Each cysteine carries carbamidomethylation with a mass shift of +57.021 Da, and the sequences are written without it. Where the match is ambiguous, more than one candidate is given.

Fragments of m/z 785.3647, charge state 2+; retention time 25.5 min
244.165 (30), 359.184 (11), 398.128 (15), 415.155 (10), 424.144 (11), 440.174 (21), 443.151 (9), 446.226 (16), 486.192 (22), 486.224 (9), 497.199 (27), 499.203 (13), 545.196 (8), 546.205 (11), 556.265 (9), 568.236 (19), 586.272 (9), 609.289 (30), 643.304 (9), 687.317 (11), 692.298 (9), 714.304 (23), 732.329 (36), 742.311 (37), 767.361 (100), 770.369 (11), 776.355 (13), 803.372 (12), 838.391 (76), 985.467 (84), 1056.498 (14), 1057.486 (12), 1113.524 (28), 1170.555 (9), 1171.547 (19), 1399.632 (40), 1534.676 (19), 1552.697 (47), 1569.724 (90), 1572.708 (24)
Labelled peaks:
| m/z | ion |
|---|---|
| 767.36 | y7 |
| 1569.72 | parent |
| 985.47 | y9 |
| 838.39 | y8 |
| 1399.63 | y14 |
| 732.33 | b8 |
| 244.17 | y2 |
| 609.29 | y5 |
| 1113.52 | y11 |
| 497.20 | b6-17 |
| 440.17 | b5-17 |
| 568.24 | b7-17 |
| 446.23 | y4 |
| 1056.50 | y10 |
| 776.36 | parent-18^2+ |
| 803.37 | b9 |
| 1170.56 | y12 |
What it could be:
- VADNGGAFAGTYSDPK: 0.99
Modified residues: none; Elemental formula: C68H100N18O25; Mass error: +2.6 ppm; Bonds covered: 10 of 15; Source protein: Xaa-pro dipeptidyl-peptidase (CCNA_02237, A0A0H3CBJ5); Location: 431-446; Species: Caulobacter vibrioides; Measured neutral mass: 1568.715 Da; Residues whose order the peaks leave open: V1-A2, D3-N4, G10-T11, S13-D14, P15-K16

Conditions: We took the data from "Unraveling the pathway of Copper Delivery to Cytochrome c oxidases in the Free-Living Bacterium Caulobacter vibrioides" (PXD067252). The sample analysed here came from Caulobacter vibrioides NA1000. The study examines how Caulobacter vibrioides delivers copper to its aa3-type and cbb3-type cytochrome c oxidases, including the roles of the FixI ATPase, the PccA chaperone, CtaG and the outer membrane receptor TccA. Label-free proteomics compared whole-cell proteomes of wild type and Cu-trafficking or oxidase mutants, and of cells grown aerobically or microaerobically in PYE medium. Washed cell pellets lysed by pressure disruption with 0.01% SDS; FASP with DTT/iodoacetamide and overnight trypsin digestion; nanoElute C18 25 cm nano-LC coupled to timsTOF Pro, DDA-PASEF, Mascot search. Recorded for this sample: strain: NA1000; material: whole cells. Digested with trypsin. Measurements were performed with timsTOF Pro as the instrument.